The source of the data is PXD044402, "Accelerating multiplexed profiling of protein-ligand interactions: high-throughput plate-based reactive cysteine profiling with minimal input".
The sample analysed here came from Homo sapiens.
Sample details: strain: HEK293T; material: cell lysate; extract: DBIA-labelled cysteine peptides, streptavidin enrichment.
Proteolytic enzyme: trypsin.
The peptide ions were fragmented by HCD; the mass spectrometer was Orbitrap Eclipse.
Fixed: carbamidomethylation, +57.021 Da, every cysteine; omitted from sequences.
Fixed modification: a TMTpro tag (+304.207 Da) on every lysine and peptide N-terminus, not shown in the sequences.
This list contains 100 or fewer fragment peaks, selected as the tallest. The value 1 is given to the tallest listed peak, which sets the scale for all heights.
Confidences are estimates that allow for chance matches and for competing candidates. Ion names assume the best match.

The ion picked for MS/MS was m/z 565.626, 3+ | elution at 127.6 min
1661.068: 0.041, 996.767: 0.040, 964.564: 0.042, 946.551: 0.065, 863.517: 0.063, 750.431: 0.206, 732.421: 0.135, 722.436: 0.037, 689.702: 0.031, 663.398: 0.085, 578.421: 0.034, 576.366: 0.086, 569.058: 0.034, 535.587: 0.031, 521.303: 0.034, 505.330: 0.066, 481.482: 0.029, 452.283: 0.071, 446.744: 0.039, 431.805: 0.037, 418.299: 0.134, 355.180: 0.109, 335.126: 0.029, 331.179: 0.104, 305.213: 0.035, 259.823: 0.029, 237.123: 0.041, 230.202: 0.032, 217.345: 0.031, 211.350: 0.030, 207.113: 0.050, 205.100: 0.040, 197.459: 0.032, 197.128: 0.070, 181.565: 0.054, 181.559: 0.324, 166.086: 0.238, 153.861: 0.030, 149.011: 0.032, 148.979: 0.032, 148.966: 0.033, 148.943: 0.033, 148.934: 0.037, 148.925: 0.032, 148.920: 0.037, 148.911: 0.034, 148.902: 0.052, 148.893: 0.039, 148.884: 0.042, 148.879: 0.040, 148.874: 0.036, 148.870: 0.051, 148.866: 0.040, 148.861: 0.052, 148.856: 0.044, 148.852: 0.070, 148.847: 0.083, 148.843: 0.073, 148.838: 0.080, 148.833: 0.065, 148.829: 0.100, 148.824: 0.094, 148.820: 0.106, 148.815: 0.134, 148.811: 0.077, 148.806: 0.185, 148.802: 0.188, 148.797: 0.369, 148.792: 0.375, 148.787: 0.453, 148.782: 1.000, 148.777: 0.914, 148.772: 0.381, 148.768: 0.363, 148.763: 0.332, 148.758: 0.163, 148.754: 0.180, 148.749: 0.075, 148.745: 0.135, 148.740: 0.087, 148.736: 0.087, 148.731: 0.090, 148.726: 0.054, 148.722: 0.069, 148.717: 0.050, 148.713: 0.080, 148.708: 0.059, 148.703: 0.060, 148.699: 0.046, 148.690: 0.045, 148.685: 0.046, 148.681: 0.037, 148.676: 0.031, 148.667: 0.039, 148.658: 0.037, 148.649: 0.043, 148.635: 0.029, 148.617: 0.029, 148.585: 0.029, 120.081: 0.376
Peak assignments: 166.086: y1, 237.123: y2, 418.299: b1, 505.330: b2, 576.366: b3, 663.398: b4, 750.431: b5, 863.517: b6, 964.564: b7, 732.421: b5-H2O, 946.551: b7-H2O, 722.436: a5, 120.081: imm F, 305.213: intact tag
Possible peptides: {"LSASSLTMESFAF": "high, 90%"}
Formula: C70[13C]7H120N14[15N]2O24S; Monoisotopic mass: 1693.8558 Da; Bond coverage: 9 of 12; Protein's organism: Homo sapiens; Specificity: one end was not made by the enzyme; Order not shown by the fragments: M8-F11